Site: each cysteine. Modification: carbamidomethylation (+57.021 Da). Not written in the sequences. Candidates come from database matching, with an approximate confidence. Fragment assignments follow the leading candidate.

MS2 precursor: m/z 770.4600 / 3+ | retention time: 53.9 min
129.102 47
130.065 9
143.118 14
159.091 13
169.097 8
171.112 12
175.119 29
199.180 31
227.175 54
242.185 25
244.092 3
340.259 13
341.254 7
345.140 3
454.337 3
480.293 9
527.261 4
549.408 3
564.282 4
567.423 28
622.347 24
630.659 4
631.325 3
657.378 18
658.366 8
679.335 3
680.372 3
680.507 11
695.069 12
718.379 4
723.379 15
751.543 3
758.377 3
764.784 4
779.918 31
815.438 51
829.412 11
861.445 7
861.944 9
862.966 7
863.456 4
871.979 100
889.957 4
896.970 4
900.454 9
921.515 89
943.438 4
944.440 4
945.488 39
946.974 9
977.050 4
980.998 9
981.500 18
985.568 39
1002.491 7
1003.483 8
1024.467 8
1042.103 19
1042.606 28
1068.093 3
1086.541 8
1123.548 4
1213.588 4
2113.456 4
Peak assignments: 175.119 [y1+]; 199.180 [a2+]; 227.175 [b2+]; 242.185 [LK internal]; 340.259 [b3+]; 341.254 [LKV internal]; 454.337 [LLKV internal]; 549.408 [b5-H2O+]; 567.423 [b5+]; 622.347 [y10++]; 657.378 [y17+++]; 680.507 [b6+]; 695.069 [y18+++]; 723.379 [y12++]; 751.543 [b7+]; 764.784 [parent-NH3+++]; 779.918 [y13++]; 815.438 [y14++]; 871.979 [y15++]; 921.515 [y16++]; 977.050 [y17-NH3++]; 985.568 [y17++]; 1042.103 [y18++]; 1042.606 [y18++ isotope]
Peptide call: LLLKVLAISDLVIYRTHADR - 90%
Mods: none
Mass error: -2.1 ppm
Matched intensity: 66%
Species: Homo sapiens

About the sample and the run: Sample origin: Homo sapiens. Cleaved with trypsin. MS2 fragmentation method: HCD.